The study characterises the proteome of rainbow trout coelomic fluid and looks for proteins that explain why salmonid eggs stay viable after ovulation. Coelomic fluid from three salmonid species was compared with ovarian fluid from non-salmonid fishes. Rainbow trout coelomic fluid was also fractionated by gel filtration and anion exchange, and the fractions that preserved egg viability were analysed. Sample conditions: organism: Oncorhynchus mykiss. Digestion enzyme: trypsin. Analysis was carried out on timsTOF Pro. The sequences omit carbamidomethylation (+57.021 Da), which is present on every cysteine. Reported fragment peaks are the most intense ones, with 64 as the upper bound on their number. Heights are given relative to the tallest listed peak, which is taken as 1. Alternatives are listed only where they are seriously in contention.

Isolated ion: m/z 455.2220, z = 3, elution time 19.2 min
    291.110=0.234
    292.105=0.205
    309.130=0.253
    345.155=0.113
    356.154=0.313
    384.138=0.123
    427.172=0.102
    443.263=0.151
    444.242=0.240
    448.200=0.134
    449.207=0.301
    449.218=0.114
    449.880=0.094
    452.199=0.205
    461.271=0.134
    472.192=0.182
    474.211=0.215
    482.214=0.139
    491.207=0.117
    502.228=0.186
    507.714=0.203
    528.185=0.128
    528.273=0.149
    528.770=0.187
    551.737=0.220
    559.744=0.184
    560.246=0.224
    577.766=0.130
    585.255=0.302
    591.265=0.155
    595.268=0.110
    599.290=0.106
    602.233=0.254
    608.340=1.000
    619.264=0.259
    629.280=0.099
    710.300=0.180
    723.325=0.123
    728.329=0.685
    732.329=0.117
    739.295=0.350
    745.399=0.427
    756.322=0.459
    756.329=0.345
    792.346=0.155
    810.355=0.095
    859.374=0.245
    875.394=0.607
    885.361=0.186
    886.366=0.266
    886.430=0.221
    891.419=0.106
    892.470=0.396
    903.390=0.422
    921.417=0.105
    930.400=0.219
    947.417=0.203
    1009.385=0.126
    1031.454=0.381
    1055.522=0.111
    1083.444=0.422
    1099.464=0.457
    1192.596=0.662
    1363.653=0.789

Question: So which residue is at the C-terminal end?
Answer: Lysine, i.e. K.

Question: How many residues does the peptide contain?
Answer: Residue count: 11.

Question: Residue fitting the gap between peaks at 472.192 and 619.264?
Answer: The difference is 147.072, which corresponds to phenylalanine (F), residue mass 147.068.

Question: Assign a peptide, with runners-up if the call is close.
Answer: GNHYFHFQSVK
Probability: 0.99

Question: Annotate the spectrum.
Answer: 461.271 y4; 608.340 y5; 745.399 y6; 892.470 y7; 1055.522 y8; 528.273 y8++; 1192.596 y9; 309.130 b3; 472.192 b4; 619.264 b5; 756.322 b6; 903.390 b7; 452.199 b7++; 1031.454 b8; 559.744 b9++; 443.263 y4-H2O; 444.242 y4-NH3; 292.105 b3-NH3; 602.233 b5-NH3; 739.295 b6-NH3; 886.366 b7-NH3; 507.714 b8-NH3++; 591.265 a5; 728.329 a6; 875.394 a7; 449.218 p-H2O+++; 1363.653 p; 448.200 int(HYF); 585.255 int(HYFH); 595.268 int(YFHF); 528.770 y8++ iso1; 560.246 b9++ iso1

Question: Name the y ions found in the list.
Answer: y4, y5, y6, y7, y8 and y9.

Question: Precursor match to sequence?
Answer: Calc. m/z 455.2229, error -2.0 ppm.

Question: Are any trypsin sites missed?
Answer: No, none.